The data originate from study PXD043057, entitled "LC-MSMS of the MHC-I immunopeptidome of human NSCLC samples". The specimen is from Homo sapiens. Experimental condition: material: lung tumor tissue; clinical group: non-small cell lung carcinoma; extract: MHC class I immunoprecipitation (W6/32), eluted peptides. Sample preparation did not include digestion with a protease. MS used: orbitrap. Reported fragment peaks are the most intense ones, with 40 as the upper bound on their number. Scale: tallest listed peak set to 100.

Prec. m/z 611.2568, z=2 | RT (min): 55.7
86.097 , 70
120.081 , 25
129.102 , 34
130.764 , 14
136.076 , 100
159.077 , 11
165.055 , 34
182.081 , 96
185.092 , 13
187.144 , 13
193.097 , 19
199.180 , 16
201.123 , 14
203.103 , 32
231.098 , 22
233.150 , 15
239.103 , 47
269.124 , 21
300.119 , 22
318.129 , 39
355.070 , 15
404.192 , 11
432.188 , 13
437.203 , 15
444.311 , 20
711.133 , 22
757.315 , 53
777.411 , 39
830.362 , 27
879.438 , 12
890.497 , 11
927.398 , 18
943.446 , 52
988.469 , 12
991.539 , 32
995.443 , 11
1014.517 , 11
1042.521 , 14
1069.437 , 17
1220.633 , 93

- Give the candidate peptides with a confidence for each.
  #1 TTDFPGNYSGY (99%)

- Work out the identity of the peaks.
    120.081 imm. F
  136.076 imm. Y
  182.081 y1
  185.092 b2-H2O
  203.103 b2
  239.103 y2
  269.124 internal PGN
  300.119 b3-H2O
  318.129 b3
  432.188 internal PGNY
  757.315 y7